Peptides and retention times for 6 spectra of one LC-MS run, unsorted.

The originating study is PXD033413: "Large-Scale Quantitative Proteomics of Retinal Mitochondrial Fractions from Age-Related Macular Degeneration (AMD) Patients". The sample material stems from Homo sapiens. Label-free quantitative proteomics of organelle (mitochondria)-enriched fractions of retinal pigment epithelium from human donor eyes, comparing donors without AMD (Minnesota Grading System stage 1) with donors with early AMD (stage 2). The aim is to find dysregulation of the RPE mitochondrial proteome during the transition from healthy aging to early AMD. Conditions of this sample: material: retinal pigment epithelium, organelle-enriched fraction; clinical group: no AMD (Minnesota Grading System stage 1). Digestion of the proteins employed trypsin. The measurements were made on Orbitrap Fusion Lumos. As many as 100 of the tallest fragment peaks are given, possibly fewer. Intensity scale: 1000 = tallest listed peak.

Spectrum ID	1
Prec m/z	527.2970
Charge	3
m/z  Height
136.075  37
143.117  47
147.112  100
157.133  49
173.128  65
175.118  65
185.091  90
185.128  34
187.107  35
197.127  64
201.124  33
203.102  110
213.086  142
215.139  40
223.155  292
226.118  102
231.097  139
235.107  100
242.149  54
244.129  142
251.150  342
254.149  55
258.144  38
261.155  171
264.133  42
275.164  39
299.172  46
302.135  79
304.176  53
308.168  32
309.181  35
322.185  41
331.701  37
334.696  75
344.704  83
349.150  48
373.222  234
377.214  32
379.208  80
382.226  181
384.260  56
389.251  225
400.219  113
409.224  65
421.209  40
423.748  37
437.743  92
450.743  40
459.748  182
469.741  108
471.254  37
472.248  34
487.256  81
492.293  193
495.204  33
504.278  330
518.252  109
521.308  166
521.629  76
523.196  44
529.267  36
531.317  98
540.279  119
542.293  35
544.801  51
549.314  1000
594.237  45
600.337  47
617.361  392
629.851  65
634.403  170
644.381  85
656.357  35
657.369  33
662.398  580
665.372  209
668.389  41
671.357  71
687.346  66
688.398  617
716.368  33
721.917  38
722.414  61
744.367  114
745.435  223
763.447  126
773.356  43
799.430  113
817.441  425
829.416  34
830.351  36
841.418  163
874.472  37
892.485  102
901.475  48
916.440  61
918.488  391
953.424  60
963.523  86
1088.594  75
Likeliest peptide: HLAGLGLTEAIDKNK
Assignment confidence: almost certain
Ion assignments: 147.112 is y1, 157.133 is int(LA-CO), 185.128 is int(LA), 197.127 is int(LT-H2O), 203.102 is int(TE-CO), 213.086 is int(TE-H2O), 215.139 is int(LT), 223.155 is a2, 231.097 is int(TE), 242.149 is int(LAG), 244.129 is y2-NH3, 251.150 is b2, 261.155 is y2, 275.164 is b6 2+, 299.172 is int(AGLG), 302.135 is int(TEA), 304.176 is b3-H2O, 309.181 is y5 2+, 322.185 is b3, 331.701 is b7 2+, 344.704 is y6 2+, 373.222 is b8-H2O 2+, 379.208 is b4, 382.226 is b8 2+, 389.251 is y3, 400.219 is y7-H2O 2+, 409.224 is y7 2+, 437.743 is b9-H2O 2+, 450.743 is y8-H2O 2+, 459.748 is y8 2+, 471.254 is int(IDKN), 487.256 is y4-NH3, 492.293 is b5, 504.278 is y4, 544.801 is y10 2+, 549.314 is b6, 600.337 is y5-NH3, 617.361 is y5, 629.851 is y12 2+, 634.403 is a7, 644.381 is b7-H2O, 662.398 is b7, 665.372 is y13 2+, 688.398 is y6, 721.917 is y14 2+, 722.414 is y14 2+ isotope, 745.435 is b8-H2O, 763.447 is b8, 799.430 is y7-H2O, 817.441 is y7, 874.472 is b9-H2O, 892.485 is b9, 918.488 is y8, 963.523 is b10, 1088.594 is y10
Elution time: 48.6 minutes

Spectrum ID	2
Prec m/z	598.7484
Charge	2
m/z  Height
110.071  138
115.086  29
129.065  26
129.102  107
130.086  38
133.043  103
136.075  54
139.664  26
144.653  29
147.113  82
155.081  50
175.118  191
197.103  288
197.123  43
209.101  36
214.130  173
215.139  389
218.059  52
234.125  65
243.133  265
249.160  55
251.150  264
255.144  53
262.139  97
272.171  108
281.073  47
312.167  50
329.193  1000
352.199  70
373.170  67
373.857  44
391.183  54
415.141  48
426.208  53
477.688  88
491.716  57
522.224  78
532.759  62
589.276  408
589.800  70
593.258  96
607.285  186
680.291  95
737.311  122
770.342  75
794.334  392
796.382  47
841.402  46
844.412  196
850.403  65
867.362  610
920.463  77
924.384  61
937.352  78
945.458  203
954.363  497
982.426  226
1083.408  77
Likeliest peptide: LEC[+57.0215]GGSAMEDK
Assignment confidence: almost certain
Ion assignments: 129.102 is y1-H2O, 130.086 is y1-NH3, 133.043 is immonium C(cam), 147.113 is y1, 215.139 is a2, 243.133 is b2, 262.139 is y2, 373.170 is y3-H2O, 391.183 is y3, 477.688 is y9 2+, 522.224 is y4, 593.258 is y5, 680.291 is y6, 737.311 is y7, 794.334 is y8, 954.363 is y9, 1083.408 is y10
Elution time: 23.8 minutes

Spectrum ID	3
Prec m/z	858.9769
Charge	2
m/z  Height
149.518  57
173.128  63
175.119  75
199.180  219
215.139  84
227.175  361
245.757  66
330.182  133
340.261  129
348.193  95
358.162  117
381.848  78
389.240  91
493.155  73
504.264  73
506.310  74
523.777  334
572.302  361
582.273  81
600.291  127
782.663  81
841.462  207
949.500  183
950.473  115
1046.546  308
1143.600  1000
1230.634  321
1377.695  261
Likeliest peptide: ILIFSPPPVGVVC[+57.0215]YR
Assignment confidence: almost certain
Ion assignments: 175.119 is y1, 199.180 is a2, 227.175 is b2, 330.182 is int(IFS-H2O), 340.261 is b3, 348.193 is int(IFS), 523.777 is y9 2+, 572.302 is y10 2+, 949.500 is y8, 1046.546 is y9, 1143.600 is y10, 1230.634 is y11, 1377.695 is y12
Elution time: 133.9 minutes

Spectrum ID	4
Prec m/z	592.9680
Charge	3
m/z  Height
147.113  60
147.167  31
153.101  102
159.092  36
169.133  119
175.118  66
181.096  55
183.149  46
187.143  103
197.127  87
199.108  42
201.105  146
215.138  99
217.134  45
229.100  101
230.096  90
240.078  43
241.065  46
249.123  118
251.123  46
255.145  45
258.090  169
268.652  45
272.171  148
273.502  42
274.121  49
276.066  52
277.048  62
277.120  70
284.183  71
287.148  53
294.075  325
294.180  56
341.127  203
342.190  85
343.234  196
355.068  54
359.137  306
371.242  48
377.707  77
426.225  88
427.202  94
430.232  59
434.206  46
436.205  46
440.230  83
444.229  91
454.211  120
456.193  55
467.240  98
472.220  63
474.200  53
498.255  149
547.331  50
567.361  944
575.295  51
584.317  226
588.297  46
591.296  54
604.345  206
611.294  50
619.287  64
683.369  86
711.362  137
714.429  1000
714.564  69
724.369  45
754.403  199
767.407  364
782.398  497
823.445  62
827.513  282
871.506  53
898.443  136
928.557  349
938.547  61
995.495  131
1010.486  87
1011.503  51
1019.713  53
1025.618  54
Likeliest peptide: FRYPFAPMYGGFPVK
Assignment confidence: almost certain
Ion assignments: 147.113 is y1, 287.148 is b2-NH3, 343.234 is y3, 440.230 is b7 2+, 467.240 is b3, 498.255 is y9 2+, 604.345 is y6, 683.369 is a5, 711.362 is b5, 754.403 is a6, 767.407 is y7, 782.398 is b6, 898.443 is y8, 995.495 is y9, 1010.486 is b8
Elution time: 110.6 minutes

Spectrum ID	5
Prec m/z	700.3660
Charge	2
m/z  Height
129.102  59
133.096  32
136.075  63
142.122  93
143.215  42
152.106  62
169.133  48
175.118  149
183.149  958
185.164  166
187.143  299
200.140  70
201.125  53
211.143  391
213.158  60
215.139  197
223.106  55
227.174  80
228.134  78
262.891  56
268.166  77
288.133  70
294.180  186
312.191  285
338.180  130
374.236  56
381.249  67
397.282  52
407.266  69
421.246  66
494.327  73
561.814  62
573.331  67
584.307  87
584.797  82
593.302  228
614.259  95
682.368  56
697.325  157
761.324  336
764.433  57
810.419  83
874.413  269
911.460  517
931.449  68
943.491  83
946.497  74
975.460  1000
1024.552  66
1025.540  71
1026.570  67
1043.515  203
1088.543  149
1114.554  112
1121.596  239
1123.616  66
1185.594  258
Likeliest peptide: LTPITIFM[+15.9949]EYR
Assignment confidence: almost certain
Ion assignments: 136.075 is immonium Y, 175.118 is y1, 183.149 is int(PI-CO), 187.143 is a2, 211.143 is int(PI), 215.139 is b2, 294.180 is b3-H2O, 312.191 is b3, 338.180 is y2, 407.266 is b4-H2O, 593.302 is y9 2+, 614.259 is y4, 697.325 is y5-CH4SO, 761.324 is y5, 874.413 is y6, 911.460 is y7-CH4SO, 975.460 is y7, 1088.543 is y8, 1121.596 is y9-CH4SO, 1185.594 is y9
Elution time: 115.6 minutes

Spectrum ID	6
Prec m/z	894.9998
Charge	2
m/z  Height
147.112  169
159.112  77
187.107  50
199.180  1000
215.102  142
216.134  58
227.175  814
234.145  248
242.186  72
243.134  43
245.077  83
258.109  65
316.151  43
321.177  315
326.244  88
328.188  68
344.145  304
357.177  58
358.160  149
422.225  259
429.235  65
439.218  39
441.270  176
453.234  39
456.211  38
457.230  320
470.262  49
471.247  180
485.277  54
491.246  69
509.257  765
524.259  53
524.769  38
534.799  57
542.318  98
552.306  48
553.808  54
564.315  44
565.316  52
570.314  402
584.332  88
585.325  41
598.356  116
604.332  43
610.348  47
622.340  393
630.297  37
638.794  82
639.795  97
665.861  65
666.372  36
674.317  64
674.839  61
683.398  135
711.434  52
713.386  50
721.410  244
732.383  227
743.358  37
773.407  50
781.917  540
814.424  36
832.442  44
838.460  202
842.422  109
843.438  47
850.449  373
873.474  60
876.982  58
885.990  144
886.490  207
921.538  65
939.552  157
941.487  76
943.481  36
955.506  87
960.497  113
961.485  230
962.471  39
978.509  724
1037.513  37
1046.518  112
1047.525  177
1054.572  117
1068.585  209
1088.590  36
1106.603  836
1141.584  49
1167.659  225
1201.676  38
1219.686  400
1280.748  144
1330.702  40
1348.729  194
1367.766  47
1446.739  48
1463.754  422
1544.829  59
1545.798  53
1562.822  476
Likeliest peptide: IIVDELKQEVISTSSK
Assignment confidence: almost certain
Ion assignments: 147.112 is y1, 187.107 is int(VD-CO), 199.180 is a2, 215.102 is int(VD), 216.134 is y2-H2O, 227.175 is b2, 234.145 is y2, 242.186 is int(LK), 243.134 is int(EL), 245.077 is int(DE), 258.109 is int(QE), 321.177 is y3, 326.244 is b3, 328.188 is int(IVD), 344.145 is int(VDE), 357.177 is int(QEV), 358.160 is int(DEL), 422.225 is y4, 429.235 is int(EVIS), 441.270 is b4, 457.230 is int(IVDE), 470.262 is int(QEVI), 491.246 is y5-H2O, 509.257 is y5, 534.799 is b9 2+, 542.318 is a5, 552.306 is b5-H2O, 553.808 is y10 2+, 570.314 is b5, 584.332 is b10 2+, 604.332 is y6-H2O, 610.348 is y11 2+, 622.340 is y6, 665.861 is y12-H2O 2+, 683.398 is b6, 721.410 is y7, 732.383 is y13 2+, 773.407 is y14-NH3 2+, 781.917 is y14 2+, 832.442 is y8-H2O, 838.460 is y15 2+, 850.449 is y8, 885.990 is precursor-H2O 2+, 886.490 is precursor-NH3 2+, 921.538 is b8-H2O, 939.552 is b8, 960.497 is y9-H2O, 961.485 is y9-NH3, 978.509 is y9, 1068.585 is b9, 1088.590 is y10-H2O, 1106.603 is y10, 1167.659 is b10, 1201.676 is y11-H2O, 1219.686 is y11, 1280.748 is b11, 1348.729 is y12, 1367.766 is b12, 1446.739 is y13-NH3, 1463.754 is y13, 1544.829 is y14-H2O, 1545.798 is y14-NH3, 1562.822 is y14
Elution time: 78.1 minutes